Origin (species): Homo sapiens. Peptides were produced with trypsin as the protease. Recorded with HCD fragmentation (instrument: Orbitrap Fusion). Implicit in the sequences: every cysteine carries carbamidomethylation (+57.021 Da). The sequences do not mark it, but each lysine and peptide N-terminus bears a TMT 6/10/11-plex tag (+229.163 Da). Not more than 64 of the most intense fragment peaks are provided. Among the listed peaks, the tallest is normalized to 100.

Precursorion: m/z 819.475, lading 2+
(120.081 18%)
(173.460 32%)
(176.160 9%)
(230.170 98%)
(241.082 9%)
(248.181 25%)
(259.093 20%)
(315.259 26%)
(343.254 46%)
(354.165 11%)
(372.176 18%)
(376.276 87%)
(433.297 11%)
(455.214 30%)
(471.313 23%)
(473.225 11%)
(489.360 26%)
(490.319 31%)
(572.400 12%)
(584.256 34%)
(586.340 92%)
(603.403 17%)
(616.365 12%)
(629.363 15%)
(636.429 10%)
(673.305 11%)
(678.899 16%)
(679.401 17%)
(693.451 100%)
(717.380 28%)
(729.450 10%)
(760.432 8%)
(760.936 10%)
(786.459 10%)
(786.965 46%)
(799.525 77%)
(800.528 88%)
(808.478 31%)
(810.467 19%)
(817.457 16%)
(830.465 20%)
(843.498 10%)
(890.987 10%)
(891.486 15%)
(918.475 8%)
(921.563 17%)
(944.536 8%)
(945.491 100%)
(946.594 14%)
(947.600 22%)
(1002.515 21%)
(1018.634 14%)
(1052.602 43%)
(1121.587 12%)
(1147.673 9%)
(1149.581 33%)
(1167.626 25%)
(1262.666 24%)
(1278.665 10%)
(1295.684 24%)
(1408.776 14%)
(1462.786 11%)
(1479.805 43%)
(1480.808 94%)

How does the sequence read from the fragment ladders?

Precursor record: m/z 819.475 | charge 2+ | neutral mass 1636.935 Da.

With water plus a proton (19.018) as the starting point, the y ladder from the C-terminus reads:
y1 376.276: +357.258 = K(+229.16)
y2 489.360: +113.084 = L/I
y3 636.429: +147.069 = F
y4 693.451: +57.022 = G
y5 808.478: +115.027 = D
y6 921.563: +113.085 = L/I
y7 1052.602: +131.039 = M
y8 1167.626: +115.024 = D
y9 1295.684: +128.058 = Q
From the end of the y ladder to the whole peptide (MH+): 342.26 = L/I with the terminal +229.16

Take a proton (1.007) as the start and read the b series from the N-terminus:
b1 343.254: +342.247 = L/I with the terminal +229.16
b2 471.313: +128.059 = Q
b3 586.340: +115.027 = D
b4 717.380: +131.040 = M
b5 830.465: +113.085 = L/I
b6 945.491: +115.026 = D
b7 1002.515: +57.024 = G
b8 1149.581: +147.066 = F
b9 1262.666: +113.085 = L/I
Remaining mass between the last b ion and MH+ - H2O: 357.27 = K(+229.16)

It matches LQDMLDGFIK, which is 1636.926 Da by calculation. These steps cannot tell L from I.

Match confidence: 90%
Assigned peaks: 376.28 -> y1, 489.36 -> y2, 636.43 -> y3, 693.45 -> y4, 808.48 -> y5, 921.56 -> y6, 1052.60 -> y7, 1167.63 -> y8, 1295.68 -> y9, 343.25 -> b1, 471.31 -> b2, 586.34 -> b3, 717.38 -> b4, 830.47 -> b5, 945.49 -> b6, 1002.52 -> b7, 1149.58 -> b8, 1262.67 -> b9, 1278.67 -> y9-NH3, 315.26 -> a1, 1121.59 -> a8, 810.47 -> parent-H2O(2+), 120.08 -> imm(F), 230.17 -> tag ion